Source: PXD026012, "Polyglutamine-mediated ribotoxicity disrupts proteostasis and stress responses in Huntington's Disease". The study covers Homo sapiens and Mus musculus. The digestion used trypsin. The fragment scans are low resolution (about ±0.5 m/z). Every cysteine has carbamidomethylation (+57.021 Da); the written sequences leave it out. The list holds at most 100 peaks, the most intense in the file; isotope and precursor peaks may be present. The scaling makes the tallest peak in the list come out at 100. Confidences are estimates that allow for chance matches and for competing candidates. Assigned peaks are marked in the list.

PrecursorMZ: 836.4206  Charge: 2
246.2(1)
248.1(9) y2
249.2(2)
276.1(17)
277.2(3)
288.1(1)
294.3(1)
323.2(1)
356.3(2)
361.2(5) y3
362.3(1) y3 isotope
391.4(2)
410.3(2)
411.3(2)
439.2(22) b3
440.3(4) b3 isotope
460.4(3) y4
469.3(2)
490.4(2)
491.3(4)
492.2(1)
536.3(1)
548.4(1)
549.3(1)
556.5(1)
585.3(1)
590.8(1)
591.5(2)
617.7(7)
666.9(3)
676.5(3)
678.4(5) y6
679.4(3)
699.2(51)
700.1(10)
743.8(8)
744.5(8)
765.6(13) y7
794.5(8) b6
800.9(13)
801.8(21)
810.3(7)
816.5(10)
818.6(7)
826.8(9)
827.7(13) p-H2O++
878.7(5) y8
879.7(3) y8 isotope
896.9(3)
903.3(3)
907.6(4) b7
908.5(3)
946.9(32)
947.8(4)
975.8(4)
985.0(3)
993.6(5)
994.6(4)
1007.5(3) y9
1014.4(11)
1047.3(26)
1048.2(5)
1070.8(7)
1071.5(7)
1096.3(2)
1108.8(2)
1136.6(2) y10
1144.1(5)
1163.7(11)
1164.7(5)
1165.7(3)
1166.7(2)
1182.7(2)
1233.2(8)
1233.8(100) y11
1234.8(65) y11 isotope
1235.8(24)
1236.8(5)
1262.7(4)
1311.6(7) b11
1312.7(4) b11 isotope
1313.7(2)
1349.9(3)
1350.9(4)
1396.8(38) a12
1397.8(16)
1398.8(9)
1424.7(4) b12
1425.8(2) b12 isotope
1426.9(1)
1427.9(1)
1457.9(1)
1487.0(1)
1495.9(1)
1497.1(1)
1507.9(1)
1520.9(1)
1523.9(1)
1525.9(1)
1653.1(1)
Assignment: [+43.0058]-TFFPEEISSMVLTK (90%)
Modified residues: carbamylation on the N-terminus | Calculated mass: 1670.8226 Da | Error: +2.4 ppm | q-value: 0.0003 | Observed mass: 1670.827 Da